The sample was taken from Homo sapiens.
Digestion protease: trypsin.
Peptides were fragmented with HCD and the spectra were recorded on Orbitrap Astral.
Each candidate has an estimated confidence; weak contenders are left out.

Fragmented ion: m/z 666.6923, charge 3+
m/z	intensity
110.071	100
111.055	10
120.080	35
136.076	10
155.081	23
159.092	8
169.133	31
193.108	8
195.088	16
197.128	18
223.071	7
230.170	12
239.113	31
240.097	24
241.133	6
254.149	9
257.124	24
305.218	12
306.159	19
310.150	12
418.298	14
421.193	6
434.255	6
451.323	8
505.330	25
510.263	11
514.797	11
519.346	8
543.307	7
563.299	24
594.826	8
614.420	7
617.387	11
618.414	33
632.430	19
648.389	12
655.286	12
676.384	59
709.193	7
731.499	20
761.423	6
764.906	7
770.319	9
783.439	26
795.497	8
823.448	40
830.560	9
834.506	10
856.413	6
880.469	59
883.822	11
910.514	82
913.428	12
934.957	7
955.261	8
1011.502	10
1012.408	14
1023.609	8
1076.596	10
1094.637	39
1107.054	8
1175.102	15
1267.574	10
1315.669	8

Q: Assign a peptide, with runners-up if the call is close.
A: [TMTpro]-SIIIVGVGNADFSDMR
Chance of being right: 98%

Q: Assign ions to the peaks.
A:
120.080 imm. F
618.414 b3
505.330 b2
731.499 b4
306.159 y2
1012.408 y9
655.286 y5
1267.574 y12
830.560 b5
770.319 y6

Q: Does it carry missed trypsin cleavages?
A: Missed sites: 0.

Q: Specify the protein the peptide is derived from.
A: Copine-6 (CPNE6, O95741), residues 465 to 480.

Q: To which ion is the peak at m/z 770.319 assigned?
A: Identity of m/z 770.319: y6 - the last 6 residues (DFSDMR), charge 1+.

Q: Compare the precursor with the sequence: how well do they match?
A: We calculate m/z 666.6932, so the error is -1.3 ppm.